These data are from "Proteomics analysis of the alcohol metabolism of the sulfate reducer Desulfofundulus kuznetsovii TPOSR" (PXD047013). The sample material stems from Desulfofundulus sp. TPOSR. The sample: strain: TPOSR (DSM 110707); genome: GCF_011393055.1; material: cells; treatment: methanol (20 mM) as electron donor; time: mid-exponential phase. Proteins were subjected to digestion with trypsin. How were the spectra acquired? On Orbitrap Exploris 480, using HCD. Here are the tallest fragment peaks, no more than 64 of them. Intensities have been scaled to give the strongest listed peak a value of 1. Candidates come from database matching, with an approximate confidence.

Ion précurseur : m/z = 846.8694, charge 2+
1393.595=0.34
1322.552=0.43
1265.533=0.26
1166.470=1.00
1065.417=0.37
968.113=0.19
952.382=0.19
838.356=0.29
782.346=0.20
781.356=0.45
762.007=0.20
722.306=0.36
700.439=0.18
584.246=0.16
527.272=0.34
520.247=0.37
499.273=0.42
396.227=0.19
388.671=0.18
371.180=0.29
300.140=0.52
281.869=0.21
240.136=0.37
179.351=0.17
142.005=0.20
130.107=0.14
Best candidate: MPAAGVTNNDSDGNSSR
Estimated probability: 99%
Theoretical neutral mass: 1691.7169 Da
Precursor mass error: +4.3 ppm
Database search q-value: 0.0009
Protein: Aldehyde ferredoxin oxidoreductase (GFC01_00320, A0A6N7IN37)
Precursor neutral mass: 1691.724 Da
Ion assignments:
520.247	y5
722.306	y7
1065.417	y10
1166.470	y11
1265.533	y12
1322.552	y13
1393.595	y14
781.356	y16++
300.140	b3
371.180	b4
527.272	b6
499.273	a6
838.356	precursor-NH3++
240.136	PAA internal
396.227	PAAGV internal